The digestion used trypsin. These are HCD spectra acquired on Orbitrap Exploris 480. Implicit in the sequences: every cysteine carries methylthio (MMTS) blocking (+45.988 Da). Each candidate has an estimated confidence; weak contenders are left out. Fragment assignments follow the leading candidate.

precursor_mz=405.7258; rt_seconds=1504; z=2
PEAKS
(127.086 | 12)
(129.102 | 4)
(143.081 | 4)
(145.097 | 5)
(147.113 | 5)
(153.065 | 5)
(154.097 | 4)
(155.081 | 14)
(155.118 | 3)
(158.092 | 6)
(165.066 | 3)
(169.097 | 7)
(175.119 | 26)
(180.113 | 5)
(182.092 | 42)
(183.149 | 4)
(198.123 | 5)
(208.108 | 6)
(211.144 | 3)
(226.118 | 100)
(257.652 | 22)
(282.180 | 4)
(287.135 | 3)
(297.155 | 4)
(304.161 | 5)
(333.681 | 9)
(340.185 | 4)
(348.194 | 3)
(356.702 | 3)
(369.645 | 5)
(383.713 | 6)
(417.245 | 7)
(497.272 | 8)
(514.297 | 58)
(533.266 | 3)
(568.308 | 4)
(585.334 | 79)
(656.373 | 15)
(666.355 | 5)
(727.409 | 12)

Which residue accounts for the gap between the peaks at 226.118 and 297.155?
The distance between the peaks is 71.037, which fits the residue mass of alanine (A), 71.037.

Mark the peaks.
{"175.12": "y(1)", "304.16": "y(2)", "417.25": "y(3)", "514.30": "y(4)", "257.65": "y(4)(2+)", "585.33": "y(5)", "656.37": "y(6)", "727.41": "y(7)", "155.08": "b(2)", "226.12": "b(3)", "297.16": "b(4)", "158.09": "y(1)-NH3", "287.14": "y(2)-NH3", "497.27": "y(4)-NH3", "568.31": "y(5)-NH3", "208.11": "b(3)-H2O", "127.09": "a(2)", "198.12": "a(3)", "143.08": "AA internal", "169.10": "AP internal", "183.15": "PI-CO internal", "211.14": "PI internal", "282.18": "API internal", "340.19": "PIE internal"}

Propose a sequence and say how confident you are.
T[Dehydrated]AAAPIER [90%]